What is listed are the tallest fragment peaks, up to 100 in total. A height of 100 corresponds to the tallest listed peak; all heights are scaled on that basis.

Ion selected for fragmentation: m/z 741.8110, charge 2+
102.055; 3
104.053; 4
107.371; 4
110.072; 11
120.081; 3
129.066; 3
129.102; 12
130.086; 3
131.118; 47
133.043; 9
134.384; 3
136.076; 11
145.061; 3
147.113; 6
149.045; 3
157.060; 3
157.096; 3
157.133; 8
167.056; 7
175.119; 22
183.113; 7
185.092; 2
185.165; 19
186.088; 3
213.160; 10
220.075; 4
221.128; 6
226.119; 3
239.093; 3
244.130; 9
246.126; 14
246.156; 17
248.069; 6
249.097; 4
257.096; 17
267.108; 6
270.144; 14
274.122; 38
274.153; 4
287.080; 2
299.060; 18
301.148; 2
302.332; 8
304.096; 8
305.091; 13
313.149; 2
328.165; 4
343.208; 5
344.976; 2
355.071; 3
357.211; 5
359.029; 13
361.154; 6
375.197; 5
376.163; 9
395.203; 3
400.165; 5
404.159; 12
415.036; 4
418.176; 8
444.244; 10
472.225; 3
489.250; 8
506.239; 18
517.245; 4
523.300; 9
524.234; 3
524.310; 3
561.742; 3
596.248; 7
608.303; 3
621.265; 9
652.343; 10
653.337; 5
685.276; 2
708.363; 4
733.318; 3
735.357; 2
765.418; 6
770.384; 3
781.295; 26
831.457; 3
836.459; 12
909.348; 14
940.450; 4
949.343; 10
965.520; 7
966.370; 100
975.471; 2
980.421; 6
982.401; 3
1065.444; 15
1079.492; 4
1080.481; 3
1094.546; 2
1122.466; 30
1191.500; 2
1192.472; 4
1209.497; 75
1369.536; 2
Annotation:
* 175.12 = y1
* 246.16 = y2
* 375.20 = y3
* 506.24 = y4
* 621.27 = y5
* 781.30 = y6
* 909.35 = y7
* 966.37 = y8
* 1065.44 = y9
* 1122.47 = y10
* 561.74 = y10++
* 1209.50 = y11
* 1369.54 = y12
* 274.12 = b2
* 361.15 = b3
* 418.18 = b4
* 517.25 = b5
* 949.34 = y8-NH3
* 1192.47 = y11-NH3
* 596.25 = y11-H2O++
* 400.17 = b4-H2O
* 246.13 = a2
* 489.25 = a5
* 129.10 = internal GV-CO
* 145.06 = internal SG
* 157.10 = internal GV
* 186.09 = internal GQ
* 220.08 = internal C[Carbamidomethyl]S-CO
* 226.12 = internal SGV-H2O
* 244.13 = internal SGV
* 248.07 = internal C[Carbamidomethyl]S
* 287.08 = internal C[Carbamidomethyl]SG-H2O
* 301.15 = internal SGVG
* 305.09 = internal C[Carbamidomethyl]SG
* 404.16 = internal C[Carbamidomethyl]SGV
* 102.06 = E immonium
* 104.05 = M immonium
* 133.04 = C(cam) immonium
ID: LC[Carbamidomethyl]SGVGQC[Carbamidomethyl]DMEAR
Estimated probability: 0.99
Calculated monoisotopic mass: 1481.6061 Da
Mass error: +0.9 ppm
Matched intensity: 57%
Backbone bonds with an ion: 12 of 12
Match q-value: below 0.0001
Measured neutral mass: 1481.607 Da

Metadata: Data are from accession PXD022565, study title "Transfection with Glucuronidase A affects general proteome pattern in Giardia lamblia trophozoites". Species of origin: Giardia duodenalis assemblage B. Sample conditions: strain: WBC6; material: trophozoites; genotype: wild type (untransfected); medium: modified TYI-S-33. Proteolysis was carried out with trypsin. Fragmentation: HCD; instrument: Q Exactive HF.